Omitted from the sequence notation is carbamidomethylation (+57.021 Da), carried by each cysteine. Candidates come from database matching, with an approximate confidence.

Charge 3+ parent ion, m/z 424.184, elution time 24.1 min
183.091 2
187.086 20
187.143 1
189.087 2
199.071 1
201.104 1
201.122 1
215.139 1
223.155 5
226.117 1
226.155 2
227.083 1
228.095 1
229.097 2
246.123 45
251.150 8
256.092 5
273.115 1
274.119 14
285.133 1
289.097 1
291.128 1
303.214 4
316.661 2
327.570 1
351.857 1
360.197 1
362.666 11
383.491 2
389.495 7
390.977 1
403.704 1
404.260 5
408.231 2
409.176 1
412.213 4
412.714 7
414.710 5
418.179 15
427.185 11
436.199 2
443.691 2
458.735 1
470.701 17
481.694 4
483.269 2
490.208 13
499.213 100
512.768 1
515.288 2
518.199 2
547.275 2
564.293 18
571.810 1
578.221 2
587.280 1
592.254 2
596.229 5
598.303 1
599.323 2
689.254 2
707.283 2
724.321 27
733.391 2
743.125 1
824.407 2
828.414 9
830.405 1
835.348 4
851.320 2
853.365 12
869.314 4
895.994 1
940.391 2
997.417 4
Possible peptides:
1. SWGSECCTRK 99%
Modified residues: only the fixed ones
Molecular formula: C50H79N17O18S2
Intensity explained: 63%
Bonds covered: 8 of 9
Protein: Small ribosomal subunit protein eS8 (RPS8, P62241)
Organism: Homo sapiens
Residues the ladder does not order: R9-K10
Labelled peaks: y8^2+ at 499.213; a2 at 246.123; y5 at 724.321; y4 at 564.293; y7^2+ at 470.701; b2 at 274.119; y8-18^2+ at 490.208; y6 at 853.365; y5^2+ at 362.666; y6^2+ at 427.185; y3 at 404.260; y2 at 303.214; y6-18 at 835.348; y8 at 997.417; y7 at 940.391; y9^2+ at 592.254; internal-CCTR at 578.221

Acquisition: The sample originates from Homo sapiens. A methods benchmark asking whether a fast online 2D SCX-RP UHPLC-MS/MS workflow can match or beat long-gradient 1D RP UHPLC-MS/MS for proteome coverage, given total analysis time and sample amount. A human cell lysate digest was analysed by 1D runs with gradients from 45 to 600 min in triplicate, and by 2D runs with short or long gradients over SCX salt-step fractions. Acquired with HCD fragmentation.